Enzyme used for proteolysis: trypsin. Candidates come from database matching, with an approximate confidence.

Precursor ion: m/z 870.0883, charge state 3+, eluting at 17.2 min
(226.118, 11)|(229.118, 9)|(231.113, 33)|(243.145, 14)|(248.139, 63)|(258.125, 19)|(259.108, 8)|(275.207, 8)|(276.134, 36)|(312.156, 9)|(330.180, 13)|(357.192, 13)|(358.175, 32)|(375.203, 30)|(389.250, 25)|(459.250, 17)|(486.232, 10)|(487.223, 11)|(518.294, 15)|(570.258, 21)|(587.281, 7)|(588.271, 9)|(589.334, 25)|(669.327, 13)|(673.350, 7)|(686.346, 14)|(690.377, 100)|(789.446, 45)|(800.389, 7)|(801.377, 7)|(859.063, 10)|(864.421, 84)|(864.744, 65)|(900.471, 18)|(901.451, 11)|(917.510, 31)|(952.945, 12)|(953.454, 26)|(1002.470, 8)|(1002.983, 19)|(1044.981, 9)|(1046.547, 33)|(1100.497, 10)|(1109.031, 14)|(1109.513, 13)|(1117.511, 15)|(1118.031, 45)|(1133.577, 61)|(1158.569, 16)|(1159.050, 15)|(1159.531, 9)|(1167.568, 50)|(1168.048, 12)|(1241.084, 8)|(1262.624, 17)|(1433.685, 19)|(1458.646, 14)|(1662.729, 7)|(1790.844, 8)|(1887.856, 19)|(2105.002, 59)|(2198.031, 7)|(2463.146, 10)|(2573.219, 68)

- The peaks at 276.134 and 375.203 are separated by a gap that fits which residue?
  The gap equals 99.069 and corresponds to valine (V), which has a residue mass of 99.068.

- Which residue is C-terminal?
  K, that is, lysine.

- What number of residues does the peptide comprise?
  23 residues in total.

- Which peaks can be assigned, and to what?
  {"y2": 275.207, "y3": 389.250, "y4": 518.294, "y5": 589.334, "y6": 690.377, "y7": 789.446, "y8": 917.510, "y8^2": 459.250, "y9": 1046.547, "y10": 1133.577, "y11": 1262.624, "y13": 1433.685, "y15": 1662.729, "y16": 1790.844, "y17^2": 952.945, "y18^2": 1002.470, "y19": 2105.002, "y20^2": 1117.511, "b2": 276.134, "b3": 375.203, "y6-17": 673.350, "y8-17": 900.471, "y17-17": 1887.856, "y20-17^2": 1109.031, "y21-17^2": 1158.569, "y22-17": 2463.146, "b2-18": 258.125, "b2-17": 259.108, "b3-18": 357.192, "b3-17": 358.175, "b4-18": 486.232, "b4-17": 487.223, "b5-18": 587.281, "b5-17": 588.271, "b6-18": 686.346, "b7-18": 800.389, "b7-17": 801.377, "b13-17": 1458.646, "a2": 248.139, "prec-17^3": 864.421, "internal-VE": 229.118, "internal-NK": 243.145, "y17^2 isotope": 953.454}

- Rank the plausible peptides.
  - QFVETVNKNDGNESEQVTAENKK, 99%

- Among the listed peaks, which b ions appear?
  b2 and b3.

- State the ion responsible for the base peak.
  At m/z 690.377 the ion is y6, which denotes the last 6 residues (TAENKK), charge 1+.